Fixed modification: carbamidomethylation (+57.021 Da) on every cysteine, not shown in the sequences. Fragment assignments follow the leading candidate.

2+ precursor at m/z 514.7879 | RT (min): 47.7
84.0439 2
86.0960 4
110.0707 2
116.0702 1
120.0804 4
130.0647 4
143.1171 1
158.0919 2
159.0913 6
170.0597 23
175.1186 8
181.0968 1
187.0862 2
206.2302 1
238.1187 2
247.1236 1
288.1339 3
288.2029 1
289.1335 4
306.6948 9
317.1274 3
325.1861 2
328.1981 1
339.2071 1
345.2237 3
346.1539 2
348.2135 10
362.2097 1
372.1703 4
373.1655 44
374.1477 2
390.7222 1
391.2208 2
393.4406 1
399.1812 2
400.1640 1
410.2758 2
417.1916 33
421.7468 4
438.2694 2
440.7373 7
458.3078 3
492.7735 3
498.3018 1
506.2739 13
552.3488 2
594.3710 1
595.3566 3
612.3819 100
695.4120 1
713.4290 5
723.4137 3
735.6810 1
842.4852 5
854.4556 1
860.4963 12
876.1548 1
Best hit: none found

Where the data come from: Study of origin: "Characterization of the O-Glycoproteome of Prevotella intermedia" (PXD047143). The biological material was derived from Prevotella intermedia ATCC 25611 = DSM 20706. Conditions of this sample: strain: ATCC 25611. The peptides result from digestion with trypsin. Analysis was carried out on Orbitrap Fusion Lumos.